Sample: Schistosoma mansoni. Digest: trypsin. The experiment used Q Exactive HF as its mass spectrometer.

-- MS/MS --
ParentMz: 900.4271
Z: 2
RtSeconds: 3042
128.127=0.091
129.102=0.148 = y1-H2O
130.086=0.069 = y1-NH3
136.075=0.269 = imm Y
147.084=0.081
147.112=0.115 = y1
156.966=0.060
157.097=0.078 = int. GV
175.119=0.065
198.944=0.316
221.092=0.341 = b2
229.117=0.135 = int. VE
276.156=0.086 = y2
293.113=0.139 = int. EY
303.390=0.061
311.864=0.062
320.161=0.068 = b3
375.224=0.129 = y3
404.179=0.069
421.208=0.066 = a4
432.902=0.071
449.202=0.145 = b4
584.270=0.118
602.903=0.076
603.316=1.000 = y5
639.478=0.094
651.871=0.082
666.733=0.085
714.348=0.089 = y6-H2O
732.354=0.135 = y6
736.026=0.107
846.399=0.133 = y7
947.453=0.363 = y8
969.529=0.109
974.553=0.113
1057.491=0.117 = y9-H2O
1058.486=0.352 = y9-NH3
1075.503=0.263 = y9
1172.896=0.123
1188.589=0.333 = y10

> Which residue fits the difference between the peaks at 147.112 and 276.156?
Observed difference: 129.044. Matching residue: glutamate (E). Residue mass: 129.043.

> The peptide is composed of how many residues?
Residue count: 15.

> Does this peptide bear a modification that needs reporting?
None to report.

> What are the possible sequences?
YGVEYIQTNEPMVEK
Estimated confidence: 99%